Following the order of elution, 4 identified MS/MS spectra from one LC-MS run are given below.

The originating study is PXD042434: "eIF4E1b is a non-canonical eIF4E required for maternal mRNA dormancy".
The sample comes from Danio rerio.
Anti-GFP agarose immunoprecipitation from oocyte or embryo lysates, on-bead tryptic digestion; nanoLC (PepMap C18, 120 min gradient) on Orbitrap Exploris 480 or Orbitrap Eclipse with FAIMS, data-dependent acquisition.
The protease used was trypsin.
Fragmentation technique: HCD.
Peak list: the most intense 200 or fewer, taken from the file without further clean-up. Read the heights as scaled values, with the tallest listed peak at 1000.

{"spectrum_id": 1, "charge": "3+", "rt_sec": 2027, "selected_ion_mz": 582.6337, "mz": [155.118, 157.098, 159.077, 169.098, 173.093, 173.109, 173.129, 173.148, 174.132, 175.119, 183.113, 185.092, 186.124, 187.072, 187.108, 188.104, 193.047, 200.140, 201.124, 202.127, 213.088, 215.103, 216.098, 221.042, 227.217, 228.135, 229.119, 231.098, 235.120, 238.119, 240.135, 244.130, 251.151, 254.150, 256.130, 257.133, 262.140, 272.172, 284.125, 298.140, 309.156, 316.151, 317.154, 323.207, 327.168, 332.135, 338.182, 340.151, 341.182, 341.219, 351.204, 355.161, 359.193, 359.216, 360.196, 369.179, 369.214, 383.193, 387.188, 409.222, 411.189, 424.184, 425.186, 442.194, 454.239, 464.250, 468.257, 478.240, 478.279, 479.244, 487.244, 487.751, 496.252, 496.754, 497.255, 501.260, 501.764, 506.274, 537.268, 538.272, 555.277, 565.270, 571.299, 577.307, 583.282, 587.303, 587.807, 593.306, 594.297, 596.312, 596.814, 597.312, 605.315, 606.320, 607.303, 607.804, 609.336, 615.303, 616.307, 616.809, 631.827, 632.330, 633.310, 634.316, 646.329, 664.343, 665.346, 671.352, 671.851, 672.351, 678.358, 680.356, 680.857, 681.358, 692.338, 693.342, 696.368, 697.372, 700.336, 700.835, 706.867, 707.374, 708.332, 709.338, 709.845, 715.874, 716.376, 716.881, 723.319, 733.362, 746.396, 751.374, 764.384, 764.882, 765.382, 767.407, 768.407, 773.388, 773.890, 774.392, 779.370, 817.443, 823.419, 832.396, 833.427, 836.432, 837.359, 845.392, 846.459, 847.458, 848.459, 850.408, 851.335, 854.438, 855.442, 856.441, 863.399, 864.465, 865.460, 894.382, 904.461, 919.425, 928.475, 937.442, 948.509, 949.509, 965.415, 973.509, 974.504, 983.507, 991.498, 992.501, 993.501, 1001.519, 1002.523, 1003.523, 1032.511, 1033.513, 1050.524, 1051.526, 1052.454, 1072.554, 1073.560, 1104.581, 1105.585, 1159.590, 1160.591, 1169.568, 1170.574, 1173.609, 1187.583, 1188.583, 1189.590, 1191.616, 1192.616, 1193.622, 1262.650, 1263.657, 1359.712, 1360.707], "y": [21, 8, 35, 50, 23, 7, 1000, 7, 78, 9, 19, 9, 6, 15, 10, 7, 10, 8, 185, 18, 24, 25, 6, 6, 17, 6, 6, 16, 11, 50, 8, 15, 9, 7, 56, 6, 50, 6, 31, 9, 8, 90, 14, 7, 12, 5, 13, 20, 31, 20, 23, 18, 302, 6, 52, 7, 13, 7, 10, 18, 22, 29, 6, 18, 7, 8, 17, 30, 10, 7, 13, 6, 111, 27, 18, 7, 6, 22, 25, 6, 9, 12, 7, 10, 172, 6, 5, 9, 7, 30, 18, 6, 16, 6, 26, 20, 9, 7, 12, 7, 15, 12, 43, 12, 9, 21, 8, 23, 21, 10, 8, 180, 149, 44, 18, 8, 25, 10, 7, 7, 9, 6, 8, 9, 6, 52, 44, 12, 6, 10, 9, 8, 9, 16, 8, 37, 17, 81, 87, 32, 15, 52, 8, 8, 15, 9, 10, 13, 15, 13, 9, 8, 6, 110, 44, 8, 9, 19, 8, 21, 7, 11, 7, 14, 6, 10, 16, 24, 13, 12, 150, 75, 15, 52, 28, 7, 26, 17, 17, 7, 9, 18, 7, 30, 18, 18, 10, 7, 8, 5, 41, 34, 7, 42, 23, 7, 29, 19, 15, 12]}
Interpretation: TVDAPASIHSASLHPDK
Confidence: confident
Also possible: nothing close
PTMs: none
Calculated mass: 1744.8744 Da
Mass error: +2.8 ppm
Order not shown by the fragments: T1-V2, D16-K17
Annotated peaks: 159.08 -> int. AS, 169.10 -> int. AP, 173.13 -> a2, 174.13 -> a2 isotope, 183.11 -> b2-H2O, 185.09 -> int. PD-CO, 187.07 -> int. DA, 187.11 -> int. VD-CO, 201.12 -> b2, 202.13 -> b2 isotope, 213.09 -> int. PD, 215.10 -> int. VD, 235.12 -> int. HP, 238.12 -> int. PAS-H2O, 240.14 -> int. APA, 244.13 -> y2-H2O, 251.15 -> int. IH, 256.13 -> int. PAS, 257.13 -> int. PAS isotope, 262.14 -> y2, 284.13 -> int. DAP, 298.14 -> b3-H2O, 316.15 -> b3, 317.15 -> b3 isotope, 327.17 -> int. APAS, 338.18 -> int. SIH, 341.18 -> y3-H2O, 355.16 -> int. DAPA, 359.19 -> y3, 360.20 -> y3 isotope, 369.18 -> b4-H2O, 369.21 -> int. PASI, 383.19 -> int. VDAP, 387.19 -> b4, 409.22 -> int. ASIH, 478.24 -> y4-H2O, 479.24 -> y4-H2O isotope, 487.24 -> y9-H2O²⁺, 487.75 -> y9-H2O²⁺ isotope, 496.25 -> y4, 497.26 -> y4 isotope, 506.27 -> int. PASIH, 537.27 -> b6-H2O, 538.27 -> b6-H2O isotope, 555.28 -> b6, 587.30 -> y11-H2O²⁺, 587.81 -> y11-H2O²⁺ isotope, 593.31 -> int. PASIHS, 596.31 -> y11²⁺, 596.81 -> y11²⁺ isotope, 597.31 -> y11²⁺ 2nd isotope, 609.34 -> y5, 631.83 -> y12²⁺, 632.33 -> y12²⁺ isotope, 671.35 -> y13-H2O²⁺, 671.85 -> y13-H2O²⁺ isotope, 672.35 -> y13-H2O²⁺ 2nd isotope, 678.36 -> y6-H2O, 680.36 -> y13²⁺, 680.86 -> y13²⁺ isotope, 681.36 -> y13²⁺ 2nd isotope, 696.37 -> y6, 697.37 -> y6 isotope, 706.87 -> y14-H2O²⁺, 707.37 -> y14-H2O²⁺ isotope, 715.87 -> y14²⁺, 716.38 -> y14²⁺ isotope, 716.88 -> y14²⁺ 2nd isotope, 764.38 -> y15-H2O²⁺, 764.88 -> y15-NH3²⁺, 765.38 -> y15-NH3²⁺ isotope, 767.41 -> y7, 768.41 -> y7 isotope, 773.39 -> y15²⁺, 773.89 -> y15²⁺ isotope, 774.39 -> y15²⁺ 2nd isotope, 836.43 -> y8-H2O, 854.44 -> y8, 855.44 -> y8 isotope, 856.44 -> y8 2nd isotope, 991.50 -> y9, 992.50 -> y9 isotope, 993.50 -> y9 2nd isotope, 1032.51 -> b11-H2O, 1033.51 -> b11-H2O isotope, 1050.52 -> b11, 1051.53 -> b11 isotope, 1104.58 -> y10, 1105.59 -> y10 isotope, 1173.61 -> y11-H2O, 1191.62 -> y11, 1192.62 -> y11 isotope, 1193.62 -> y11 2nd isotope, 1262.65 -> y12, 1263.66 -> y12 isotope, 1359.71 -> y13, 1360.71 -> y13 isotope

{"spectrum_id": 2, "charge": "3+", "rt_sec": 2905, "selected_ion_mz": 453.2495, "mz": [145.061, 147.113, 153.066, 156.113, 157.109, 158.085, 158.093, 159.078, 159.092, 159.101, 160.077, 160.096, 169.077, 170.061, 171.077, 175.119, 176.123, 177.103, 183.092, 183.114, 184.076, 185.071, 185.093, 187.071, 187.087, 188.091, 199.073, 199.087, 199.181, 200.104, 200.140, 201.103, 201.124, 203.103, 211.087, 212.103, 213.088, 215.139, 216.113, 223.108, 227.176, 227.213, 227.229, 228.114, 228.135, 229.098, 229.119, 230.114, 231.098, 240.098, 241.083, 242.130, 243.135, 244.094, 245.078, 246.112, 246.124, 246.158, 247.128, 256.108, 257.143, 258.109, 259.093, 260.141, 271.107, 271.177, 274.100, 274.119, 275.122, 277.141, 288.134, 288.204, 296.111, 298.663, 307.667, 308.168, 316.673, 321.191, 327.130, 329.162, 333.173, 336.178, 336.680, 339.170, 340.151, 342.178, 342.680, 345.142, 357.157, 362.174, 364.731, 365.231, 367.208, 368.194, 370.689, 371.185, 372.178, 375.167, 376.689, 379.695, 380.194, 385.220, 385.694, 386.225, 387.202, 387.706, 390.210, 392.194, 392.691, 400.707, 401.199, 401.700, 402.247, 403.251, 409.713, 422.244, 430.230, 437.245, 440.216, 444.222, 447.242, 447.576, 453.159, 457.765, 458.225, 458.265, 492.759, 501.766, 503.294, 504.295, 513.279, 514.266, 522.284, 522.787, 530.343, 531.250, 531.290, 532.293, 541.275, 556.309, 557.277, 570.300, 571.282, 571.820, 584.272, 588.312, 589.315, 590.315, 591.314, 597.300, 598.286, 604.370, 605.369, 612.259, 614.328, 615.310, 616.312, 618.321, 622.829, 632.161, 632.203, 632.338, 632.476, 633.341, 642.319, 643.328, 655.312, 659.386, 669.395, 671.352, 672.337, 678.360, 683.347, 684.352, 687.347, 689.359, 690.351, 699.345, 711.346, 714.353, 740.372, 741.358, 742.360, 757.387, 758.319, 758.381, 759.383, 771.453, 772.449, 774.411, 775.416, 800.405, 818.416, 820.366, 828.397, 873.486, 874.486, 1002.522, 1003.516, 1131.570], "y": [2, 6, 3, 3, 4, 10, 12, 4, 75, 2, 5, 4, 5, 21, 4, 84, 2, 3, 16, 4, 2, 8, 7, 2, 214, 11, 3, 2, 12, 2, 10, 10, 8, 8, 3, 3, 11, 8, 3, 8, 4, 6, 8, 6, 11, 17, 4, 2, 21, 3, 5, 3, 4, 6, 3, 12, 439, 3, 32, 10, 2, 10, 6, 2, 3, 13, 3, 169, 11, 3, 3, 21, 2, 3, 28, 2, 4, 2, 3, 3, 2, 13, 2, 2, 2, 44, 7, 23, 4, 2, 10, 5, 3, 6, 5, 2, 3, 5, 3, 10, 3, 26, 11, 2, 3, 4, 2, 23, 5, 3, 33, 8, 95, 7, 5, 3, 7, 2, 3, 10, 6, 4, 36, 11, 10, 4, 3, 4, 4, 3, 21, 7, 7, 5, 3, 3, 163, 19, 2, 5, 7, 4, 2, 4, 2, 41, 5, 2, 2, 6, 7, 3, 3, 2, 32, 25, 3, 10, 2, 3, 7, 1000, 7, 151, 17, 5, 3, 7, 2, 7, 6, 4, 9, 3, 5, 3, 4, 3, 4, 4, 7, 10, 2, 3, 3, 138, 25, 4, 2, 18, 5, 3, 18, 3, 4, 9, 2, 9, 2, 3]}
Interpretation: KILEEVDENLR
Confidence: fairly confident
Also possible: nothing close
PTMs: none
Calculated mass: 1356.7249 Da
Mass error: +1.3 ppm
Order not shown by the fragments: K1-D7
Annotated peaks: 157.11 -> y1-H2O, 158.09 -> y1-NH3, 175.12 -> y1, 176.12 -> y1 isotope, 257.14 -> y4-H2O²⁺, 271.18 -> y2-NH3, 288.20 -> y2, 385.22 -> y3-NH3, 386.23 -> y3-NH3 isotope, 402.25 -> y3, 403.25 -> y3 isotope, 447.24 -> prec-H2O³⁺, 447.58 -> prec-H2O³⁺ isotope, 513.28 -> y4-H2O, 514.27 -> y4-NH3, 531.29 -> y4, 532.29 -> y4 isotope

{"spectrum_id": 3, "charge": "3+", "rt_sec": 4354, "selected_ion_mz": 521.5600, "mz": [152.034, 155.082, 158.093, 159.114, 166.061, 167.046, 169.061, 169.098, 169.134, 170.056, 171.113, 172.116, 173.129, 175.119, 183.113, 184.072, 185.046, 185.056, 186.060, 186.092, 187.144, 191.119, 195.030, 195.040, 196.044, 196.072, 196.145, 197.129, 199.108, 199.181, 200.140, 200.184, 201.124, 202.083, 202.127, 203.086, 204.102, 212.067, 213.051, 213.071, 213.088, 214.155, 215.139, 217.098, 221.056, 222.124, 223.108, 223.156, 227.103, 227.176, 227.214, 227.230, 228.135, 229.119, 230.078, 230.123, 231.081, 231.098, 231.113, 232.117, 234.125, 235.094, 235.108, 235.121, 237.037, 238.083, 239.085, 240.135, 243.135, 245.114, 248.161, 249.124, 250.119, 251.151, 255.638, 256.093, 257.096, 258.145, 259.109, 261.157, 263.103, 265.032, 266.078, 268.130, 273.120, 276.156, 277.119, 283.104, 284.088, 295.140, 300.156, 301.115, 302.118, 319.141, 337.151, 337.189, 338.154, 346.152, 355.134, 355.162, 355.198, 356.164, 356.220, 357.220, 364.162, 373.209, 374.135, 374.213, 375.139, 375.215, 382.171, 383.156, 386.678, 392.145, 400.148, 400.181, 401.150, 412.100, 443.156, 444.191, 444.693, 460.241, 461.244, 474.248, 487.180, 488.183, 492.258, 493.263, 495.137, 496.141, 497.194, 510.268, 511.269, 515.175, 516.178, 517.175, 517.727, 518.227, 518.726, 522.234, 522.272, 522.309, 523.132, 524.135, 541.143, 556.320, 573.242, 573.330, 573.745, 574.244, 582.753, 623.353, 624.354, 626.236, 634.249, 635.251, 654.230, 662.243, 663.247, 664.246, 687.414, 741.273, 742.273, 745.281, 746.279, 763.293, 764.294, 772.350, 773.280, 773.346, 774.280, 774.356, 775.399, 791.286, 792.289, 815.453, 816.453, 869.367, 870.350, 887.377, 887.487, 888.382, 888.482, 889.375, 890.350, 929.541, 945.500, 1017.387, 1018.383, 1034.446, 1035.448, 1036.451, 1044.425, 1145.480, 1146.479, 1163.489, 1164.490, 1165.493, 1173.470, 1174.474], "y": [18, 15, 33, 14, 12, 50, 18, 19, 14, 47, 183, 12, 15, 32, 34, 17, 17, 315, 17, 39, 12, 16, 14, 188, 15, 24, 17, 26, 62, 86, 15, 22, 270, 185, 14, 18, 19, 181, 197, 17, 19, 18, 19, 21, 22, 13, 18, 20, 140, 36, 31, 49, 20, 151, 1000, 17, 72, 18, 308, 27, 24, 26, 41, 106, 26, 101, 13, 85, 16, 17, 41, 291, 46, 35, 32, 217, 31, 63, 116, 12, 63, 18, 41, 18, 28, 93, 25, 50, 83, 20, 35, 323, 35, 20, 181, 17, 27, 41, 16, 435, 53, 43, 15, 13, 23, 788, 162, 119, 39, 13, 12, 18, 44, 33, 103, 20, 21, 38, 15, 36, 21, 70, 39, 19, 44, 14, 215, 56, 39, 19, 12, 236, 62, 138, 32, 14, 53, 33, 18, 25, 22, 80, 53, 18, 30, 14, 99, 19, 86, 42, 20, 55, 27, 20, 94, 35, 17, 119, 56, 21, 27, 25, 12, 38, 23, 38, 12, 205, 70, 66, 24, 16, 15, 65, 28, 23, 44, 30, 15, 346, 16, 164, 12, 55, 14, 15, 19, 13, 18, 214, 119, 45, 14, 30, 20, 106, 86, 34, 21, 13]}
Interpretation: DNAVEFDC[+45.9877]IHPEK
Confidence: fairly confident
Also possible: nothing close
Annotated peaks: 171.11 -> int. AV, 172.12 -> int. AV isotope, 199.11 -> int. PE-CO, 201.12 -> int. VE-CO, 202.08 -> a2, 202.13 -> int. VE-CO isotope, 203.09 -> a2 isotope, 212.07 -> b2-H2O, 213.05 -> b2-NH3, 213.07 -> b2-H2O isotope, 223.16 -> int. IH-CO, 227.10 -> int. PE, 229.12 -> int. VE, 230.08 -> b2, 230.12 -> int. VE isotope, 231.08 -> b2 isotope, 235.11 -> int. FD-CO, 235.12 -> int. HP, 237.04 -> int. DC[+45.9877]-CO, 249.12 -> int. EF-CO, 251.15 -> int. IH, 255.64 -> y4²⁺, 258.15 -> y2-H2O, 259.11 -> int. EF-H2O, 263.10 -> int. FD, 265.03 -> int. DC[+45.9877], 273.12 -> a3, 276.16 -> y2, 277.12 -> int. EF, 283.10 -> b3-H2O, 284.09 -> b3-NH3, 300.16 -> int. AVE, 301.12 -> b3, 302.12 -> b3 isotope, 346.15 -> int. HPE-H2O, 355.20 -> y3-H2O, 364.16 -> int. HPE, 373.21 -> y3, 374.14 -> int. EFD-H2O, 374.21 -> y3 isotope, 375.14 -> int. EFD-H2O isotope, 375.22 -> y3 2nd isotope, 382.17 -> b4-H2O, 383.16 -> b4-NH3, 386.68 -> y6²⁺, 392.15 -> int. EFD, 400.15 -> int. C[+45.9877]IH, 400.18 -> b4, 401.15 -> int. C[+45.9877]IH isotope, 412.10 -> int. FDC[+45.9877], 444.19 -> y7²⁺, 444.69 -> y7²⁺ isotope, 492.26 -> y4-H2O, 493.26 -> y4-H2O isotope, 510.27 -> y4, 511.27 -> y4 isotope, 515.18 -> int. DC[+45.9877]IH, 516.18 -> int. DC[+45.9877]IH isotope, 517.73 -> y8²⁺, 518.23 -> y8²⁺ isotope, 518.73 -> y8²⁺ 2nd isotope, 541.14 -> int. EFDC[+45.9877], 573.24 -> y9-H2O²⁺, 573.75 -> y9-H2O²⁺ isotope, 574.24 -> y9-H2O²⁺ 2nd isotope, 623.35 -> y5, 624.35 -> y5 isotope, 772.35 -> y6, 773.35 -> y6 isotope, 774.36 -> y6 2nd isotope, 869.37 -> y7-H2O, 870.35 -> y7-NH3, 887.38 -> y7, 888.38 -> y7 isotope, 1034.45 -> y8, 1035.45 -> y8 isotope, 1036.45 -> y8 2nd isotope, 1145.48 -> y9-H2O, 1146.48 -> y9-H2O isotope, 1163.49 -> y9, 1164.49 -> y9 isotope, 1165.49 -> y9 2nd isotope

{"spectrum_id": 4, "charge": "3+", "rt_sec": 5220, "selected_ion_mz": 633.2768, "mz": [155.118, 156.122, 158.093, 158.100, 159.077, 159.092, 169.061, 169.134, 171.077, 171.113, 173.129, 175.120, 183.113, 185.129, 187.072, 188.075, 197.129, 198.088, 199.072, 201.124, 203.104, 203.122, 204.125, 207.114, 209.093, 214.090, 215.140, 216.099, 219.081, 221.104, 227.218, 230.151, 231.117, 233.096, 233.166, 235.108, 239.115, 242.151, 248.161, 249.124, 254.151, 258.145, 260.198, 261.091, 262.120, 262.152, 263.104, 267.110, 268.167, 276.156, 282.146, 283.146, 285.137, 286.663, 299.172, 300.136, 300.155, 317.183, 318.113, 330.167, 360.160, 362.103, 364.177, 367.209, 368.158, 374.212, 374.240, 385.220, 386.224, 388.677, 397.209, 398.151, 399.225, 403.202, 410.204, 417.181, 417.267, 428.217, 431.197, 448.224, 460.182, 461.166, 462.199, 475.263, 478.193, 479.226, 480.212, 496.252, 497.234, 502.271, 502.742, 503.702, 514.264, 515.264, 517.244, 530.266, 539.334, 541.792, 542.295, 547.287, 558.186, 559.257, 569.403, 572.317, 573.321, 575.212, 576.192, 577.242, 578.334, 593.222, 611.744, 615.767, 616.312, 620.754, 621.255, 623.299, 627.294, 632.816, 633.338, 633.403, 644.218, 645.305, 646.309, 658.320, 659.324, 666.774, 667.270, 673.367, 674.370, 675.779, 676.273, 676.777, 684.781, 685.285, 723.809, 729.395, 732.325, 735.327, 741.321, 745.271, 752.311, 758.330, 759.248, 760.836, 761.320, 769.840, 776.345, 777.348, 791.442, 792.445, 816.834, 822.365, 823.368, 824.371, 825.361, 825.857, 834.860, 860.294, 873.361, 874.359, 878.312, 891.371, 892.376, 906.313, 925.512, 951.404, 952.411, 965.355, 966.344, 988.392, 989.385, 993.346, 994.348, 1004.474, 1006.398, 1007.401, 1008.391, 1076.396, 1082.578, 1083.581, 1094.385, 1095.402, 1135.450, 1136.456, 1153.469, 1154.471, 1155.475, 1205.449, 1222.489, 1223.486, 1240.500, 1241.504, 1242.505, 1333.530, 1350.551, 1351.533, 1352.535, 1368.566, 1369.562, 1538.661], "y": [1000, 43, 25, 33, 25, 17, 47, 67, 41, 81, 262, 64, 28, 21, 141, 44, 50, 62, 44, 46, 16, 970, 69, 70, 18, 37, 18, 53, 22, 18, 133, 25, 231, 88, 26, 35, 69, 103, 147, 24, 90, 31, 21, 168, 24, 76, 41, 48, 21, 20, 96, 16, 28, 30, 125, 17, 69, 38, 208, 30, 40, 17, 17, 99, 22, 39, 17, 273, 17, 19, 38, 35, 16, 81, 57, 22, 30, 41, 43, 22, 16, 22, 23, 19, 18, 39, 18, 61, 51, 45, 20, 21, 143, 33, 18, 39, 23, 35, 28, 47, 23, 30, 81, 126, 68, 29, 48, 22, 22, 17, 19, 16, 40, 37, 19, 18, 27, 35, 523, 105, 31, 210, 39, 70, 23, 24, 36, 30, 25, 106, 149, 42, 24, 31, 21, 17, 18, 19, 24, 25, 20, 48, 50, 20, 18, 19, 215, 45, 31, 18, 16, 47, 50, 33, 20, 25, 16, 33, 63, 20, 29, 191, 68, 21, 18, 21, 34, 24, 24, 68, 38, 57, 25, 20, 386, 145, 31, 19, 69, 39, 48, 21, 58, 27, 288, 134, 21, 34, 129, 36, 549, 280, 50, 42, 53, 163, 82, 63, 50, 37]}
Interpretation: VMEGLQSFDDMMEHTK
Confidence: confident
Also possible: nothing close
PTMs: none
Calculated mass: 1896.8056 Da
Mass error: +1.6 ppm
Order not shown by the fragments: V1-M2, T15-K16
Annotated peaks: 159.08 -> int. EG-CO, 169.06 -> int. EG-H2O, 171.11 -> int. GL, 187.07 -> int. EG, 188.08 -> int. EG isotope, 198.09 -> int. QS-H2O, 203.12 -> a2, 204.13 -> a2 isotope, 207.11 -> int. SF-CO, 216.10 -> int. QS, 221.10 -> int. HT-H2O, 230.15 -> y2-H2O, 231.12 -> b2, 233.10 -> int. ME-CO, 235.11 -> int. SF, 239.12 -> int. HT, 242.15 -> int. LQ, 248.16 -> y2, 249.12 -> y4-NH3²⁺, 261.09 -> int. ME, 263.10 -> int. FD, 267.11 -> int. EH, 282.15 -> int. EGL-H2O, 299.17 -> int. GLQ, 300.16 -> int. EGL, 318.11 -> int. MEG, 360.16 -> b3, 362.10 -> int. DDM, 367.21 -> y3-H2O, 368.16 -> int. EHT, 385.22 -> y3, 386.22 -> y3 isotope, 388.68 -> y6²⁺, 398.15 -> int. MEH, 417.18 -> b4, 428.22 -> int. EGLQ, 431.20 -> int. MEGL, 478.19 -> int. QSFD, 496.25 -> y4-H2O, 497.23 -> y4-NH3, 502.27 -> a5, 503.70 -> y8²⁺, 514.26 -> y4, 515.26 -> y4 isotope, 530.27 -> b5, 577.24 -> y9²⁺, 611.74 -> y10-H2O²⁺, 620.75 -> y10²⁺, 621.26 -> y10²⁺ isotope, 627.29 -> y5-H2O, 645.31 -> y5, 646.31 -> y5 isotope, 658.32 -> b6, 659.32 -> b6 isotope, 675.78 -> y11-H2O²⁺, 676.27 -> y11-NH3²⁺, 676.78 -> y11-NH3²⁺ isotope, 684.78 -> y11²⁺, 685.29 -> y11²⁺ isotope, 732.33 -> y12-H2O²⁺, 741.32 -> y12²⁺, 758.33 -> y6-H2O, 760.84 -> y13-H2O²⁺, 761.32 -> y13-NH3²⁺, 769.84 -> y13²⁺, 776.35 -> y6, 777.35 -> y6 isotope, 816.83 -> b14-H2O²⁺, 873.36 -> y7-H2O, 874.36 -> y7-H2O isotope, 891.37 -> y7, 892.38 -> y7 isotope, 988.39 -> y8-H2O, 1006.40 -> y8, 1007.40 -> y8 isotope, 1135.45 -> y9-H2O, 1136.46 -> y9-H2O isotope, 1153.47 -> y9, 1154.47 -> y9 isotope, 1155.48 -> y9 2nd isotope, 1222.49 -> y10-H2O, 1223.49 -> y10-H2O isotope, 1240.50 -> y10, 1241.50 -> y10 isotope, 1242.51 -> y10 2nd isotope, 1350.55 -> y11-H2O, 1351.53 -> y11-NH3, 1352.54 -> y11-NH3 isotope, 1368.57 -> y11, 1369.56 -> y11 isotope, 1538.66 -> y13